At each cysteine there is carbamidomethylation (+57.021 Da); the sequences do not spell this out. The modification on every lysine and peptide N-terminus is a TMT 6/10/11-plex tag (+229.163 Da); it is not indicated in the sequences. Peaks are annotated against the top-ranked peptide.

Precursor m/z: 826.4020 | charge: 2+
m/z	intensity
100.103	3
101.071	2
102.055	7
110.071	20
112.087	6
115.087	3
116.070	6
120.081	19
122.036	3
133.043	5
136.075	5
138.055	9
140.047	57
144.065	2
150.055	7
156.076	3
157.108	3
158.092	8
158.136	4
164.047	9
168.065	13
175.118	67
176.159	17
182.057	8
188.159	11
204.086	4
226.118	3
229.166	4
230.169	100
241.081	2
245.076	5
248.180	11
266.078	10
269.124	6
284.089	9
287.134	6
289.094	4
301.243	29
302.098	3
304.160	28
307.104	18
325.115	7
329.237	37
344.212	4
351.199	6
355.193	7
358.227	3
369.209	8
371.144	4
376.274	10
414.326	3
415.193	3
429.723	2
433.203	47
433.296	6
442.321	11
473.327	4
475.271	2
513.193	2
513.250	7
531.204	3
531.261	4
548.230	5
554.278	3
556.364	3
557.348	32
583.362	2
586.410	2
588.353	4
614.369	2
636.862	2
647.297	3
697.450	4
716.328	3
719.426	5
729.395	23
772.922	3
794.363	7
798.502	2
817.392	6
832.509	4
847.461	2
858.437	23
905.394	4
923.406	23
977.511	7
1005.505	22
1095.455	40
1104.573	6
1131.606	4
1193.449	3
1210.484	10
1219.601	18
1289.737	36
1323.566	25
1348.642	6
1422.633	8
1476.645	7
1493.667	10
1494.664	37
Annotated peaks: 175.118 is y1 +R, 304.160 is y2 +E, 433.203 is y3 +E, 548.230 is y4 +D, 647.297 is y5 +V, 794.363 is y6 +F, 923.406 is y7 +E, 1095.455 is y9 +GD, 1210.484 is y10 +D, 1323.566 is y11 +I, 329.237 is b1 +V, 442.321 is b2 +I, 557.348 is b3 +D, 614.369 is b4 +G, 729.395 is b5 +D, 858.437 is b6 +E, 1005.505 is b7 +F, 1104.573 is b8 +V, 1219.601 is b9 +D, 1348.642 is b10 +E, 157.108 is y1-H2O, 158.092 is y1-NH3, 287.134 is y2-NH3, 415.193 is y3-H2O, 531.204 is y4-NH3, 905.394 is y7-H2O, 1193.449 is y10-NH3, 301.243 is a1, 414.326 is a2, 977.511 is a7, 817.392 is precursor-H2O 2+, 245.076 is internal DE, 284.089 is internal GDE-H2O, 302.098 is internal GDE, 102.055 is Imm-E, 112.087 is Imm-R-NH3, 120.081 is Imm-F, 230.169 is cleaved tag
Candidate peptides:
* VIDGDEFVDEER (confident, 99%)
Modified residues: only the fixed ones; Molecular formula: C68[13C]4H111N16[15N]O27; Calculated mass: 1650.7940 Da; Share of listed intensity explained: 59%; Bonds covered: 11 of 11; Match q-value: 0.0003; Protein's organism: Nematostella vectensis; Order not fixed by the main ion series: none

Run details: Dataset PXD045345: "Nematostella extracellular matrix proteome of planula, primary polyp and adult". The sample is from Nematostella vectensis. Conditions of this sample: material: decellularized mesoglea (extracellular matrix). Cleaved with trypsin. Recorded on Q Exactive.